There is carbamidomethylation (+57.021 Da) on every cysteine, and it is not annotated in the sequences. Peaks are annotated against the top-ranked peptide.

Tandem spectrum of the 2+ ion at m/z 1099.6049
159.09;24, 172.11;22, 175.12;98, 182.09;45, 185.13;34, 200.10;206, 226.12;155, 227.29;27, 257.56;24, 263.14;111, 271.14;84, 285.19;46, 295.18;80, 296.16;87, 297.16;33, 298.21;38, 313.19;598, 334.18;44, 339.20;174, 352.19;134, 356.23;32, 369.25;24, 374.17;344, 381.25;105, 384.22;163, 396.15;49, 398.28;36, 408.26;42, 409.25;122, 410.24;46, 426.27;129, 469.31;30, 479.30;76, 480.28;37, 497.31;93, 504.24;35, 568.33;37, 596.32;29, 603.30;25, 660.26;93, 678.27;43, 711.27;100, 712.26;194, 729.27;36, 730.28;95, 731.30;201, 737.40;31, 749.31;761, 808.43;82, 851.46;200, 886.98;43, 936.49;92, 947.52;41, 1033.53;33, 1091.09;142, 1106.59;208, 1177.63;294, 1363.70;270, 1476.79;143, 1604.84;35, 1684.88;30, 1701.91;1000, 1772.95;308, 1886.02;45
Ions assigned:
y1+: 175.12
y6+: 737.40
y7+: 808.43
y8+: 936.49
y10+: 1106.59
y11+: 1177.63
y12+: 1363.70
y13+: 1476.79
y14+: 1604.84
y15+: 1701.91
y15++: 851.46
y16+: 1772.95
y16++: 886.98
y17+: 1886.02
b2+: 200.10
b3+: 313.19
b4+: 426.27
b5+: 497.31
y15-NH3+: 1684.88
b2-H2O+: 182.09
b3-H2O+: 295.18
b3-NH3+: 296.16
b4-H2O+: 408.26
b4-NH3+: 409.25
b5-H2O+: 479.30
b5-NH3+: 480.28
a2+: 172.11
a3+: 285.19
a4+: 398.28
a5+: 469.31
p-NH3++: 1091.09
int. AL: 185.13
int. PQ: 226.12
int. QAA: 271.14
int. APQ: 297.16
int. ALI: 298.21
int. PQL: 339.20
int. ALIA: 369.25
int. IQAA: 384.22
int. IAPQ: 410.24
int. PQLWA: 596.32
immonium W: 159.09
Match: QALIAPQLWAGIQAAYKAER
Confidence in the match: weak
Alternatives: QAIIAPQLWAGIQAAYKAER, weak
The I/L forms fit the peaks equally well.
Precursor neutral mass: 2197.195 Da

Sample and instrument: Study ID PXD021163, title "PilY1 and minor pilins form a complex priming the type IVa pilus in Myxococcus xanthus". Biological source: Myxococcus xanthus DK 1622. The sample: strain: DK1622 derivative. Peptides were generated by digestion with trypsin. Acquisition was done on Q Exactive.